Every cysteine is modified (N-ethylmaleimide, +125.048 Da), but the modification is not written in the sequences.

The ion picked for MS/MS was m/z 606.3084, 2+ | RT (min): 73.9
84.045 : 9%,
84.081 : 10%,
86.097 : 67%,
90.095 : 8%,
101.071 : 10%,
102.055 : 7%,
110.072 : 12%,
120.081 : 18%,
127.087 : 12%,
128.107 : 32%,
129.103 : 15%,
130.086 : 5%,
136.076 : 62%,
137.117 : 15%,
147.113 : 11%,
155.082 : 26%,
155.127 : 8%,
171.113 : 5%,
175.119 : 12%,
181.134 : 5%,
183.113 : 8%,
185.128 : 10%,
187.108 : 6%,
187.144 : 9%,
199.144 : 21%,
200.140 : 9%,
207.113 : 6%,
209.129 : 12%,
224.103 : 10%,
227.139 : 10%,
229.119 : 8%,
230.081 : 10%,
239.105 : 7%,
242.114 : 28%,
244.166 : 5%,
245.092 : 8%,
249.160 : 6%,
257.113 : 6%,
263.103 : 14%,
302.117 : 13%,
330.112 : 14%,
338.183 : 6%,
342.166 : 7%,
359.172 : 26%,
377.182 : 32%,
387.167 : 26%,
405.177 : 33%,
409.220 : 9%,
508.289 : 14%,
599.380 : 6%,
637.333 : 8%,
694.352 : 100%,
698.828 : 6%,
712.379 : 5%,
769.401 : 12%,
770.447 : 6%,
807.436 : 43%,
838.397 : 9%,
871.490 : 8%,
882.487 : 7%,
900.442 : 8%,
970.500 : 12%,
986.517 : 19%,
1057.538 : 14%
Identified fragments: imm E-H2O 84.045, imm L/I 86.097, imm E 102.055, a2 127.087, imm Y 136.076, b2 155.082, IG internal 171.113, y1 175.119, b3-H2O 224.103, EV internal 229.119, b3 242.114, y2 338.183, a4 377.182, b4-H2O 387.167, b4 405.177, y3 409.220, y4 508.289, y5 637.333, y6 694.352, y7 807.436, y8 970.500, y9 1057.538
Leading candidate: [Delta:H(2)C(2)]-AGSYIGEVAYR [probable]
Calculated mass: 1210.5982 Da
Neutral mass: 1210.602 Da
Order not fixed by the main ion series: A1-G2

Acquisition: The biological source of the sample is Drosophila melanogaster. Experimental condition: strain: S2R+; material: cells; silac mix: Hakai knockdown (heavy) vs lacZ control knockdown (light), forward. Peptides were generated by digestion with trypsin. The spectra come from Q Exactive Plus, and fragmentation was by HCD.